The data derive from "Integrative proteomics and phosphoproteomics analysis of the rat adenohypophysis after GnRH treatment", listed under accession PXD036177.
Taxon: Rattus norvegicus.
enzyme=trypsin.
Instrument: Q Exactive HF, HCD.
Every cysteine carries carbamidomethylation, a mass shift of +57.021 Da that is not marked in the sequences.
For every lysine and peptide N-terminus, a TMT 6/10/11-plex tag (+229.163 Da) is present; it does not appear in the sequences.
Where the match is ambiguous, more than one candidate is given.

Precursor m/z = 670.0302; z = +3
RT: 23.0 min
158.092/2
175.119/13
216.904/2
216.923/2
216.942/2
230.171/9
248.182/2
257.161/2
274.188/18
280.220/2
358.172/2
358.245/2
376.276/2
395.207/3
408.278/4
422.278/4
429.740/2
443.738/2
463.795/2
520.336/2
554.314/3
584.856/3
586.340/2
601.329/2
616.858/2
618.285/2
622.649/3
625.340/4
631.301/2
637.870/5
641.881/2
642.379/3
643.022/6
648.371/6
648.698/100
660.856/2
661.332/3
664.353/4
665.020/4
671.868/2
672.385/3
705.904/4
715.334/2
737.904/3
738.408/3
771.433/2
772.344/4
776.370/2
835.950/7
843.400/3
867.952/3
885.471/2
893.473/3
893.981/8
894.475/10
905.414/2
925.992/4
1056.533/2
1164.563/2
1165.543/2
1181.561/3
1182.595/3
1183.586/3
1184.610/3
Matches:
1. KQQM(ox)LENQMEVR	0.99
Formula: C78[13C]8H148N22[15N]2O26S2
Precursor error: +2.0 ppm
Backbone bonds with an ion: 7 of 11
Protein: Spectrin beta chain (Sptbn1, A6JQC5)
Protein's organism: Rattus norvegicus
Observed mass: 2007.069 Da
Ion assignments:
175.12 y1 +R
274.19 y2 +V
776.37 y6
905.41 y7 +E
1165.54 y9 +M(ox)L
358.25 b2++ +KQ
422.28 b3++ +Q
616.86 b6++ +M(ox)LE
737.90 b8++ +NQ
867.95 b10++ +ME
158.09 y1-NH3
257.16 y2-NH3
648.70 precursor-CH4SO+++
664.35 precursor-NH3+++
230.17 tag ion
738.41 b8++ 13C